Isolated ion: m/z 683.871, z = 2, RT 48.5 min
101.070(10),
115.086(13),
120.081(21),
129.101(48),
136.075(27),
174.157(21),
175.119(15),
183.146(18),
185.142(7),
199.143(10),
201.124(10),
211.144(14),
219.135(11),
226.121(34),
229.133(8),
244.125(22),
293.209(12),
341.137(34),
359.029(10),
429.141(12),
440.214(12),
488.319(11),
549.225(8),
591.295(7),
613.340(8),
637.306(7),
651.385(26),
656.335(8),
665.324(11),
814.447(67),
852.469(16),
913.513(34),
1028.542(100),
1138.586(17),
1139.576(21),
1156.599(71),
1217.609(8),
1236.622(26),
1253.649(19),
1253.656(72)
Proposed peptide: IPQDVYYSLLR
Assignment confidence: 99%
Calculated mass: 1365.7293 Da; Intensity explained: 63%; Residues the ladder does not order: S8-L10
Interpreted peaks: 1028.54 [y8]; 1253.66 [y10]; 1156.60 [y9]; 814.45 [y6]; 226.12 [internal PQ]; 913.51 [y7]; 136.08 [immonium Y]; 1236.62 [y10-NH3]; 651.39 [y5]; 1139.58 [y9-NH3]; 1138.59 [y9-H2O]; 175.12 [y1]; 211.14 [b2]; 440.21 [internal PQDV]; 488.32 [y4]; 101.07 [immonium Q]; 201.12 [internal SL]

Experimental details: Proteolysis: trypsin.